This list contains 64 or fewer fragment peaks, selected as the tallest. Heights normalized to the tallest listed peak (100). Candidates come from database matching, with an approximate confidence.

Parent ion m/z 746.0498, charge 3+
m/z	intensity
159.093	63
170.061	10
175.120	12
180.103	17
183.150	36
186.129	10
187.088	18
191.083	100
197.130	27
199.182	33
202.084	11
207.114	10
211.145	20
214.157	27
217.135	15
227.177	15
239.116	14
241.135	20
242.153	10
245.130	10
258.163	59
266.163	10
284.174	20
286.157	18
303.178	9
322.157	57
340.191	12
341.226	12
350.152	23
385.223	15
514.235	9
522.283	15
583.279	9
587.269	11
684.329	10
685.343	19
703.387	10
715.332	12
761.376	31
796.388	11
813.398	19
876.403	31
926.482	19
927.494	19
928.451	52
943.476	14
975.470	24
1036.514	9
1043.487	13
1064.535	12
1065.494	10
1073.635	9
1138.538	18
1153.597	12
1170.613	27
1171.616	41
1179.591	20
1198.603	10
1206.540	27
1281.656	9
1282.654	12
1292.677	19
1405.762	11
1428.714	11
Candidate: QLSNSSDVLLDTFRPGVMEK (confidence 90%)
PTMs: none; Chemical formula: C96H158N26O33S; Theoretical neutral mass: 2235.1205 Da; Intensity explained: 13%; Protein match: Alpha-methylacyl-CoA racemase (A0A8R2AKG7); Residues: 67-86; Species: Bombyx mori; Neutral mass: 2235.128 Da
Matched peaks: 214.157 a2, 242.153 b2, 322.157 y6-17^2, 703.387 y12^2, 1036.514 b19-18^2, 1179.591 y10, 1292.677 y11, 1405.762 y12

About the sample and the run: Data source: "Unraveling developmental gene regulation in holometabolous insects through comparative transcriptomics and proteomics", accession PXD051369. This one is from Bombyx mori. The protease here was trypsin. Recorded with HCD fragmentation (instrument: Orbitrap Exploris 480).